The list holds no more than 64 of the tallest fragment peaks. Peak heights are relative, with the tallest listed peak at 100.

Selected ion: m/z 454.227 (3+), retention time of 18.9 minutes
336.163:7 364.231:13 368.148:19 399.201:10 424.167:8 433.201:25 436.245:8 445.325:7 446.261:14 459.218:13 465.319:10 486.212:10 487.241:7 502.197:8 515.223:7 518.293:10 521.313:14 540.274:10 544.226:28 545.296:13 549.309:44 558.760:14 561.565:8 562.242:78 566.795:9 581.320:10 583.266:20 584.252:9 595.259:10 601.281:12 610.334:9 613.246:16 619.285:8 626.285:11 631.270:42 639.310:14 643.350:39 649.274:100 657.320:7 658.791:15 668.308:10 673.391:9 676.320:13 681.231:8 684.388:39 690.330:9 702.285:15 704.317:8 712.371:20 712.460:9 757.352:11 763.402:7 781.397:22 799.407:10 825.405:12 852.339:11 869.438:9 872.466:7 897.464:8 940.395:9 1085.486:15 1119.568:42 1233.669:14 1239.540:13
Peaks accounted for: 433.201 y3+, 562.242 y4+, 649.274 y5+, 940.395 y8+, 364.231 b3+, 549.309 b6+, 712.371 b7+, 799.407 b8+, 544.226 y4-H2O+, 631.270 y5-H2O+, 781.397 b8-H2O+, 521.313 a6+
Candidate: IIHGAGYSEEER (90%)
Chemical formula: C58H89N17O21
Explained intensity: 39%
Cleavages seen: 6 of 11
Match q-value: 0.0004
Protein: Guanine nucleotide-binding protein subunit alpha-15 (GNA15, P30679)
Protein positions: 64-75
Precursor neutral mass: 1359.659 Da
Order not fixed by the main ion series: I1-H3, A5-G6, E10-R12

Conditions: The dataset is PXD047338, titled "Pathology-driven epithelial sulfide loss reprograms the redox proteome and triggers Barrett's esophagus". The sample originates from Homo sapiens. The sample: material: esophageal biopsy. Digestion of the proteins employed trypsin. Acquisition instrument: timsTOF Pro 2.